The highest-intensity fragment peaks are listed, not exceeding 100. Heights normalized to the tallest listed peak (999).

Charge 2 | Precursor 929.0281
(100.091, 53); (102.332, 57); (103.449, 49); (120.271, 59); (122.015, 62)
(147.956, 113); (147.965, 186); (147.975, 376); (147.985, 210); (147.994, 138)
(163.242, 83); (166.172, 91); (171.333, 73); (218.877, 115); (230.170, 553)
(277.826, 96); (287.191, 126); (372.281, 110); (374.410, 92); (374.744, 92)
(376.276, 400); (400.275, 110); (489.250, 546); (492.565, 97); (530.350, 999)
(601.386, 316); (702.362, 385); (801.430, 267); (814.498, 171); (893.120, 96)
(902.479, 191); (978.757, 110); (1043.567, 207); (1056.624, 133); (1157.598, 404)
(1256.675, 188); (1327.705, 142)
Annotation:
376.276	y1
530.350	y3
601.386	y4
814.498	y6
1056.624	y8
489.250	b3
702.362	b5
801.430	b6
1157.598	b9
1256.675	b10
1327.705	b11
230.170	whole tag
ID: (+229.16)-SGDVNVEINVAPGK(+229.16) [confident, 99%]
Modifications: a TMT 6/10/11-plex tag on the N-terminus and a TMT 6/10/11-plex tag on K14
Calculated mass: 1856.0409 Da
Bond coverage: 8 of 13
Source protein: Keratin, type I cytoskeletal 9 (KRT9, P35527)
Protein's organism: Homo sapiens
Observed mass: 1856.042 Da
Cleavage: one end was not made by the enzyme
Residues whose order the peaks leave open: S1-D3, V4-N5, E7-I8, P12-G13

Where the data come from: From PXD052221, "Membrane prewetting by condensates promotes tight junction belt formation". The sample material stems from Canis lupus familiaris. Sample details: strain: MDCK-II. The protease used was trypsin. Analysis was carried out on Orbitrap Fusion Lumos.